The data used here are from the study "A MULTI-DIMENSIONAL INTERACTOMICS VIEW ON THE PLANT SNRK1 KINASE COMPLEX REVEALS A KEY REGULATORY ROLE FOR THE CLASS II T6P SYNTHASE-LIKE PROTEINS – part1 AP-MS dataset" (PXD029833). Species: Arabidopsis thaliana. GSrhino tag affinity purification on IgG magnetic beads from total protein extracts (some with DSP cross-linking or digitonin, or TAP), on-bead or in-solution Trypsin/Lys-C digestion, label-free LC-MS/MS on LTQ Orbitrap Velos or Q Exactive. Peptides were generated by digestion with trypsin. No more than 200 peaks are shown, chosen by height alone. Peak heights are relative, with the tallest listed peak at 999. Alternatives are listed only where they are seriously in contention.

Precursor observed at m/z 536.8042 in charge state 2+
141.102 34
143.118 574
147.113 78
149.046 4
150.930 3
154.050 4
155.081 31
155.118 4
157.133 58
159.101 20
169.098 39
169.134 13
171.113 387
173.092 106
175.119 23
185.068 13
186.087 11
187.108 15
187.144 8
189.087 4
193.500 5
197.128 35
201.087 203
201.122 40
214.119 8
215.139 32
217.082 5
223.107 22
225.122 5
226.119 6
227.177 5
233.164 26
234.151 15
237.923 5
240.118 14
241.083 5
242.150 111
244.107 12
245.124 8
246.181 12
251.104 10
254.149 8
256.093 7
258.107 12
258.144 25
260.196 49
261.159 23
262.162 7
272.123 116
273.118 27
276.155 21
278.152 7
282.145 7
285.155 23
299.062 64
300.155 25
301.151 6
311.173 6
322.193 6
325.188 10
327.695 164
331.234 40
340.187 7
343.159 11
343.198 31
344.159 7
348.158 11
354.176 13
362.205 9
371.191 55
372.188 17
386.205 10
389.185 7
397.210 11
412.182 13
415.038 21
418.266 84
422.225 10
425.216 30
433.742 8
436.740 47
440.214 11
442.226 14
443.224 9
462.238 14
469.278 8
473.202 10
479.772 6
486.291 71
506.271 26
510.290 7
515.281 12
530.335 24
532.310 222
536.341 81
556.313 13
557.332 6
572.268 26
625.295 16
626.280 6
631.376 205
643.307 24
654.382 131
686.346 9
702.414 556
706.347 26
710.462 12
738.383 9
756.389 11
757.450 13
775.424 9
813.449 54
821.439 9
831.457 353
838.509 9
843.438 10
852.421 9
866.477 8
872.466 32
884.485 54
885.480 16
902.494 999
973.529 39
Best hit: AVAEAVNSALK
Chance of being right: 99%
Formula: C46H81N13O16
Theoretical neutral mass: 1071.5924 Da
Matched intensity: 71%
Bonds covered: 9 of 10
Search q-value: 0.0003
Neutral mass: 1071.594 Da
Cleavage: one end was not made by the enzyme
Stretches of unproven order: A1-V2
Fragment annotation: 143.118 is a2, 147.113 is y1, 171.113 is b2, 173.092 is int(AE-CO), 201.087 is int(AE), 214.119 is int(VN), 242.150 is b3, 258.144 is y5-NH3²⁺, 260.196 is y2, 272.123 is int(AEA), 273.118 is int(NSA), 282.145 is int(VAE-H2O), 285.155 is int(AVN), 300.155 is int(VAE), 301.151 is int(VNS), 331.234 is y3, 343.198 is y7-NH3²⁺, 371.191 is b4, 372.188 is int(AVNS), 386.205 is int(NSAL), 418.266 is y4, 442.226 is b5, 515.281 is y5-NH3, 532.310 is y5, 631.376 is y6, 702.414 is y7, 813.449 is y8-H2O, 831.457 is y8, 884.485 is y9-H2O, 902.494 is y9